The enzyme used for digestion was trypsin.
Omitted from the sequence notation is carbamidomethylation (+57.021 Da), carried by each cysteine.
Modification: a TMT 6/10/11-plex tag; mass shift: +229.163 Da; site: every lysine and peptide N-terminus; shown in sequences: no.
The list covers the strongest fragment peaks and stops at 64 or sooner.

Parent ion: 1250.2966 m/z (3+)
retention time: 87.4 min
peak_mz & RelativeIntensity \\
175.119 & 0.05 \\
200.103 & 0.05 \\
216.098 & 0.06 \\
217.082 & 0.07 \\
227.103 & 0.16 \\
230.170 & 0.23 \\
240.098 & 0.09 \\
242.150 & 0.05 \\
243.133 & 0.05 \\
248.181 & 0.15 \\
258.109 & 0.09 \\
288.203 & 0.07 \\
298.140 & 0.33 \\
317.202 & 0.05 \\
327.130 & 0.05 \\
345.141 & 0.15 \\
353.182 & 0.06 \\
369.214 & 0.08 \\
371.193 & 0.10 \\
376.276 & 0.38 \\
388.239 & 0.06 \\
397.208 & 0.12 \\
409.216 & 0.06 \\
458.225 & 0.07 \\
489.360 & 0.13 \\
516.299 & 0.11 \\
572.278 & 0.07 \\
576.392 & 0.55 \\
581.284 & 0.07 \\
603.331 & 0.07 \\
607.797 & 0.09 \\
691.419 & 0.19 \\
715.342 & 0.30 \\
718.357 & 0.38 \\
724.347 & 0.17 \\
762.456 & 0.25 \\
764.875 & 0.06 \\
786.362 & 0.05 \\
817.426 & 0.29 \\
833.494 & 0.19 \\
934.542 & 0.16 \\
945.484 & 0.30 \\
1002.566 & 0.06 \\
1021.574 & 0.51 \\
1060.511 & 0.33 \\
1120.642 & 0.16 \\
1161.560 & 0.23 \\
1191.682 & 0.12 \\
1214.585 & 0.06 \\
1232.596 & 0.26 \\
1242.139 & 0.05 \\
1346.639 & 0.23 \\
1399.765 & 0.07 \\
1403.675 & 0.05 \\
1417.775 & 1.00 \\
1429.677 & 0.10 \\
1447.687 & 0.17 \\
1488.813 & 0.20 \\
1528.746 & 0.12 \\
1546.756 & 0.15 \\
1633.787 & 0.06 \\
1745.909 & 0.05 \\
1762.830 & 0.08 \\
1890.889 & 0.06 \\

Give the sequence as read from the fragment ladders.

A precursor at m/z 1250.2966 with charge 3+ means a neutral mass of 3747.868 Da.

y-ion series, C-terminus onward, starting at 19.018 (water plus a proton):
y1 376.276: +357.258 = K(+229.16)
y2 489.360: +113.084 = L/I
y3 576.392: +87.032 = S
y4 691.419: +115.027 = D
y5 762.456: +71.037 = A
y6 833.494: +71.038 = A
y7 934.542: +101.048 = T
y8 1021.574: +87.032 = S
y9 1120.642: +99.068 = V
y10 1191.682: +71.040 = A
y12 1417.775: +226.093 = maybe E + P; order not shown
y13 1488.813: +71.038 = A
y15 1745.909: +257.096 = maybe C(+57.02) + P, or E + Q; order not shown
Beyond the last y ion, up to the whole peptide (MH+): 2002.97 = a stretch of undetermined residues

Reading the b ions from the N-terminus, with a proton (1.007) as the start:
b1 317.202: +316.195 = S with the terminal +229.16
b2 388.239: +71.037 = A
b3 516.299: +128.060 = Q
b4 603.331: +87.032 = S
b5 718.357: +115.026 = D
b6 817.426: +99.069 = V
b7 945.484: +128.058 = Q
b8 1060.511: +115.027 = D
b9 1161.560: +101.049 = T
b10 1232.596: +71.036 = A
b11 1346.639: +114.043 = N
b12 1447.687: +101.048 = T
b13 1546.756: +99.069 = V
b14 1633.787: +87.031 = S
b15 1762.830: +129.043 = E
b16 1890.889: +128.059 = Q

Across the two ladders, b 1890.889 to the complement of y 1745.909: 113.08 = L/I

Reading, N- to C-terminus: SAQSDVQDTANTVSEQL[gap 257.096]A[gap 226.093]AVSTAADSLK (unresolved stretches are given as masses). Mass does not tell L from I, so L stands for either.

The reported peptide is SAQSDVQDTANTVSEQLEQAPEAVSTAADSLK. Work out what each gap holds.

EQ weighs 257.101, for the gap of 257.096.
PE weighs 226.095, for the gap of 226.093.
Peptide mass: 3747.869 Da (calculated).

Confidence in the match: almost certain
Peak identities: 200.103 internal AQ, 216.098 internal QS, 217.082 internal DT, 227.103 internal PE, 230.170 cleaved tag, 240.098 internal EQ-H2O, 242.150 internal QL, 243.133 internal LE, 258.109 internal EQ, 298.140 internal APE, 317.202 b1+, 327.130 internal QDT-H2O, 345.141 internal QDT, 353.182 internal EQL-H2O, 371.193 internal EQL, 376.276 y1+, 388.239 b2+, 397.208 internal PEAV, 458.225 internal SEQL, 489.360 y2+, 516.299 b3+, 576.392 y3+, 603.331 b4+, 691.419 y4+, 718.357 b5+, 762.456 y5+, 817.426 b6+, 833.494 y6+, 934.542 y7+, 945.484 b7+, 1021.574 y8+, 1060.511 b8+, 1120.642 y9+, 1161.560 b9+, 1191.682 y10+, 1214.585 b10-H2O+, 1232.596 b10+, 1346.639 b11+, 1399.765 y12-H2O+, 1417.775 y12+, 1429.677 b12-H2O+, 1447.687 b12+, 1488.813 y13+, 1528.746 b13-H2O+, 1546.756 b13+, 1633.787 b14+, 1745.909 y15+, 1762.830 b15+, 1890.889 b16+